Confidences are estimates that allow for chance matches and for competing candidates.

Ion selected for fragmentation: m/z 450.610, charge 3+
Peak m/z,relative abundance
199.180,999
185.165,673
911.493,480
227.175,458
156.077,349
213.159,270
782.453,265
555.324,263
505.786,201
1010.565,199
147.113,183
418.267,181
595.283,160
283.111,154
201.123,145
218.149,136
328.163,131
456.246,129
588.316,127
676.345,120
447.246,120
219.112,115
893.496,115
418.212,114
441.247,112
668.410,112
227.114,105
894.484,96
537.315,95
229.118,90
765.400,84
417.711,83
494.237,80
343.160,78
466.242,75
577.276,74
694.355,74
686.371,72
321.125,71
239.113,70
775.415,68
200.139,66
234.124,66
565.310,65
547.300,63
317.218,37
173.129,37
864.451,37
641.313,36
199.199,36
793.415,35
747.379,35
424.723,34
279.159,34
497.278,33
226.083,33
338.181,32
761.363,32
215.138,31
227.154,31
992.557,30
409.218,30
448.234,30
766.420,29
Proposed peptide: ILLVENIHTVAK
Conf.: 99%
Elemental formula: C62H108N16O17
Monoisotopic mass: 1348.8078 Da
Matched intensity: 66%
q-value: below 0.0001
Protein match: D-3-phosphoglycerate dehydrogenase (B9G79_04795, A0A1Z3N641)
Position in protein: 6-17
Taxon: Bdellovibrio bacteriovorus
Measured neutral mass: 1348.808 Da
Identified fragments:
mz,ion
147.113,y1 +K
218.149,y2 +A
317.218,y3 +V
418.267,y4 +T
555.324,y5 +H
668.410,y6 +I
782.453,y7 +N
911.493,y8 +E
456.246,y8^2+
1010.565,y9 +V
505.786,y9^2+
227.175,b2 +IL
200.139,y2-H2O
201.123,y2-NH3
537.315,y5-H2O
447.246,y8-H2O^2+
992.557,y9-H2O
497.278,y9-NH3^2+
199.180,a2
185.165,internal LV-CO
213.159,internal LV
229.118,internal VE
239.113,internal HT
338.181,internal HTV
343.160,internal VEN
409.218,internal HTVA
466.242,internal NIHT
494.237,internal ENIH

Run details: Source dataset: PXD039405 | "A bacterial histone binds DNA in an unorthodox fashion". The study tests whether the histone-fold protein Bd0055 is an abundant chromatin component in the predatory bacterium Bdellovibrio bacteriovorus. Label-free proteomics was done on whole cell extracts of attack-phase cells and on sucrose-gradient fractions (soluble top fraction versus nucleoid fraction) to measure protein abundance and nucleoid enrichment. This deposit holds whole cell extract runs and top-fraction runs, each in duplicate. Sample details: organism: Bdellovibrio bacteriovorus; material: cells; extract: whole cell extract; method: Q Exactive, HCD, 120 min gradient. Digested with trypsin. Fragmented using HCD.